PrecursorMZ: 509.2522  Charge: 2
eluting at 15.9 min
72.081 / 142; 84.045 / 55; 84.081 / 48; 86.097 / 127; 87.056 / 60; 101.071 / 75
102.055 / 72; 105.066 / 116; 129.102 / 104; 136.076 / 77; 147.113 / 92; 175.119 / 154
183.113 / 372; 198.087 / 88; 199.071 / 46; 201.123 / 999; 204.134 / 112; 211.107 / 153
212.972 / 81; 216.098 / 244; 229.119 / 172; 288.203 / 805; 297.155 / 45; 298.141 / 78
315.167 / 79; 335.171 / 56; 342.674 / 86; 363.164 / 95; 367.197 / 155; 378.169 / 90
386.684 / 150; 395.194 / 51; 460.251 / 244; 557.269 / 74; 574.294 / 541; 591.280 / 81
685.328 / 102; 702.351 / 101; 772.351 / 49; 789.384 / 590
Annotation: y1 175.119, y2 288.203, y4 460.251, y5 574.294, y6 702.351, y7 789.384, y7²⁺ 395.194, b2 229.119, y5-NH3 557.269, y6-NH3 685.328, y6-H2O²⁺ 342.674, y7-NH3 772.351, y7-NH3²⁺ 386.684, b2-H2O 211.107, b3-H2O 298.141, a1 102.055, a2 201.123, int(SQ-H2O) 198.087, int(SQ) 216.098, int(VSQ-H2O) 297.155, int(VSQ) 315.167, imm(V) 72.081, imm(E-H2O) 84.045, imm(L/I) 86.097, imm(N) 87.056, imm(Q) 101.071
Assignment: EVSQNGDLR [0.99]
Elemental formula: C40H68N14O17
Theoretical neutral mass: 1016.4887 Da
Mass error: +1.1 ppm
Protein: Alpha-aminoadipic semialdehyde synthase, mitochondrial (AASS, A8E657)
Measured neutral mass: 1016.490 Da

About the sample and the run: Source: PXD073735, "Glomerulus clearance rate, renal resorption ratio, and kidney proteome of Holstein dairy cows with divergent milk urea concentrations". This sample is of Bos taurus origin. Experimental condition: strain: German Holstein; material: kidney cortex and medulla; medium: total mixed ration, 15% crude protein. Proteins were cut into peptides with trypsin. Acquired on Q Exactive HF.